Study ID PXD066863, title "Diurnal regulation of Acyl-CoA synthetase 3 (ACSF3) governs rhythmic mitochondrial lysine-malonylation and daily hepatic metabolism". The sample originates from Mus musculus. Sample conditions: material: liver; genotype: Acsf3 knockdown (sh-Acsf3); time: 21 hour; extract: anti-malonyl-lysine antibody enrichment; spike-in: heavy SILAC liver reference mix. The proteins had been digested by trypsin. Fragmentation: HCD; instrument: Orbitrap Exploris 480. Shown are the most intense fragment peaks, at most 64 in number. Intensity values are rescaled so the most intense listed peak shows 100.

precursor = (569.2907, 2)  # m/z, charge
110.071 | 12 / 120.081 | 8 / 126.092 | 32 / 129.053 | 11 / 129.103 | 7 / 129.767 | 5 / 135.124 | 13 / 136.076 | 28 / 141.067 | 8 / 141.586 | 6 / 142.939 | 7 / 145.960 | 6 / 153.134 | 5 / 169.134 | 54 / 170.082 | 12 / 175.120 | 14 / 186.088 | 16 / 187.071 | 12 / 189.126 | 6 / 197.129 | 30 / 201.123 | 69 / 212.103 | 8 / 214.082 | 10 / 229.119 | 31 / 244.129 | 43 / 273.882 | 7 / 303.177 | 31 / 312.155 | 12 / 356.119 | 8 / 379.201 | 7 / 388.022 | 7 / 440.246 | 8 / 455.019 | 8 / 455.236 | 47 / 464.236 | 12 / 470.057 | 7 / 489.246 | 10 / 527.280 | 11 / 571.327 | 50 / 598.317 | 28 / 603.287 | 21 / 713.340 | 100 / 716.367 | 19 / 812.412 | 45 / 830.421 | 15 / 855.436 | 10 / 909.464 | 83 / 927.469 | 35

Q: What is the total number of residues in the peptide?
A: 11 residues.

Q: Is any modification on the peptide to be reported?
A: Yes, as follows: a heavy SILAC label on K11.

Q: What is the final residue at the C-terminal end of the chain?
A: That is lysine (K).

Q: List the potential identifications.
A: VEPVDASGTEK(+6) - almost certain

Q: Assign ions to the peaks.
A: 713.340 -> y7, 909.464 -> y9, 201.123 -> a2, 169.134 -> int PV-CO, 455.236 -> y9++, 812.412 -> y8, 229.119 -> b2, 197.129 -> int PV, 598.317 -> y6, 135.124 -> y1-H2O, 187.071 -> int DA, 312.155 -> int PVD, 527.280 -> y5, 440.246 -> y4, 153.134 -> y1

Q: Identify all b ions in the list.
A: b2.

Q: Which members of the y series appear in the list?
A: y1, y4, y5, y6, y7, y8 and y9.

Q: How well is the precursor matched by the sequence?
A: The theoretical m/z is 569.2901, which gives an error of +1.0 ppm.

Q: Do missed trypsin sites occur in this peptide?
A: No, none.